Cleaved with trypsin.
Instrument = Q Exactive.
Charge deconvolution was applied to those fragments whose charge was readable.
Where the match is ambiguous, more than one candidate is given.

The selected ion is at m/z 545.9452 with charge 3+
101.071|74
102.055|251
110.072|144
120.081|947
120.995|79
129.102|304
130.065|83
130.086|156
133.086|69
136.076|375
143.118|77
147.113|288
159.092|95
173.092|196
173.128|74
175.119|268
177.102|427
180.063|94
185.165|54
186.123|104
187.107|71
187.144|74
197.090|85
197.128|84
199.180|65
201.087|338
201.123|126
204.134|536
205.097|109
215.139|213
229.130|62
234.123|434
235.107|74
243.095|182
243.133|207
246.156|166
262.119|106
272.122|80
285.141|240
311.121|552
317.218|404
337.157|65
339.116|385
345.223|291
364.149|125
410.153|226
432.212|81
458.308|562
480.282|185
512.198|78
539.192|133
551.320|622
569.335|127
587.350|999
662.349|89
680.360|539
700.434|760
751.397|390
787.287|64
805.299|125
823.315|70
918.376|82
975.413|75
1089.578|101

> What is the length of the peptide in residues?
Number of residues: 15.

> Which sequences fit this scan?
GFGTDEDTIIEIVAR
Est. probability: 0.99

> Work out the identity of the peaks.
mz,ion
587.35,y5
120.08,F immonium
700.43,y6
458.31,y4
234.12,a3
177.10,a2
345.22,y3
175.12,y1
102.06,E immonium
246.16,y2
569.34,y5-H2O
805.30,b8-H2O
205.10,b2
262.12,b3
918.38,b9-H2O
823.32,b8
229.13,y2-NH3

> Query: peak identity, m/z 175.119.
Assignment for m/z 175.119: y1, i.e. the last residue (R), charge 1+.

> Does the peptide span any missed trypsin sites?
No missed sites.

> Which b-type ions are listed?
b2, b3 and b8.

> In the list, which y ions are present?
y1, y2, y3, y4, y5 and y6.